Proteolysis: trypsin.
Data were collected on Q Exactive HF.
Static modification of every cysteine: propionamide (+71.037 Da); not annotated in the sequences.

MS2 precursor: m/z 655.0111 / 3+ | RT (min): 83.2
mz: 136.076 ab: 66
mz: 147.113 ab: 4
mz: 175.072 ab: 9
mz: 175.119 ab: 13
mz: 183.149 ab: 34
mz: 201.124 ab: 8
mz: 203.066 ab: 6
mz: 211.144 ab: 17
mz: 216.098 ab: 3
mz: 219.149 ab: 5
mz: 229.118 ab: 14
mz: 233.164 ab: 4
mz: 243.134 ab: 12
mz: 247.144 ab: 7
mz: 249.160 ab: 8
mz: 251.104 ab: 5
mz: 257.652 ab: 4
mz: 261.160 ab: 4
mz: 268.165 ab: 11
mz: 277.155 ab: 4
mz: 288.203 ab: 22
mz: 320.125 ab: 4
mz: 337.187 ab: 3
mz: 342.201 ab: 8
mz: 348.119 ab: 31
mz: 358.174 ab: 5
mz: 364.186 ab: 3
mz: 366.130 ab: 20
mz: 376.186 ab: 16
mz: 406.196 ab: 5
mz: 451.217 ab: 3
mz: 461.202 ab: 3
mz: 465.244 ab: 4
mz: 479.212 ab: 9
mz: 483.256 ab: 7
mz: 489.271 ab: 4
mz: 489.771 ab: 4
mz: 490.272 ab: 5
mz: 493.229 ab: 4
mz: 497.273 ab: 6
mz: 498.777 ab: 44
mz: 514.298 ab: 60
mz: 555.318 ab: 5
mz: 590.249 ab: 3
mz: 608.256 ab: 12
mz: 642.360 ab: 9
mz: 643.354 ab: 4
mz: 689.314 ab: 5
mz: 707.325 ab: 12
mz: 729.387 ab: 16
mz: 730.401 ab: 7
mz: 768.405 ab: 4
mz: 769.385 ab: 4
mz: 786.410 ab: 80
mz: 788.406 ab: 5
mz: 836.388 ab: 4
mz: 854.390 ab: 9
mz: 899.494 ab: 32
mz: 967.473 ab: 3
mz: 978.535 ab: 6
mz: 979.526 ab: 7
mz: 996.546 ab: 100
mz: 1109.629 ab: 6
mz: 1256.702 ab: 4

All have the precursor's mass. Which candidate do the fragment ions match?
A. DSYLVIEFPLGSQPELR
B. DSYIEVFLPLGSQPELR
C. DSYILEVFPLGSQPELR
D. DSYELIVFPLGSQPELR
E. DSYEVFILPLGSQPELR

Candidate B.

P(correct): 99%
Annotated peaks: 175.119: y1 | 288.203: y2 | 514.298: y4 | 257.652: y4 2+ | 642.360: y5 | 729.387: y6 | 786.410: y7 | 899.494: y8 | 996.546: y9 | 498.777: y9 2+ | 1109.629: y10 | 555.318: y10 2+ | 1256.702: y11 | 203.066: b2 | 366.130: b3 | 479.212: b4 | 608.256: b5 | 707.325: b6 | 854.390: b7 | 967.473: b8 | 497.273: y4-NH3 | 768.405: y7-H2O | 769.385: y7-NH3 | 978.535: y9-H2O | 979.526: y9-NH3 | 489.771: y9-H2O 2+ | 348.119: b3-H2O | 461.202: b4-H2O | 590.249: b5-H2O | 689.314: b6-H2O | 836.388: b7-H2O | 175.072: a2 | 451.217: a4 | 183.149: int LP-CO | 201.124: int EV-CO | 211.144: int LP | 216.098: int SQ | 219.149: int VF-CO | 229.118: int EV | 233.164: int FL-CO | 243.134: int IE | 247.144: int VF | 249.160: int YI-CO | 251.104: int SY | 261.160: int FL | 268.165: int PLG | 277.155: int YI | 342.201: int IEV | 358.174: int EVF-H2O | 364.186: int SYI | 376.186: int EVF | 406.196: int YIE | 483.256: int PLGSQ | 489.271: int IEVF | 493.229: int SYIE | 136.076: imm. Y | 490.272: y9-H2O 2+ 13C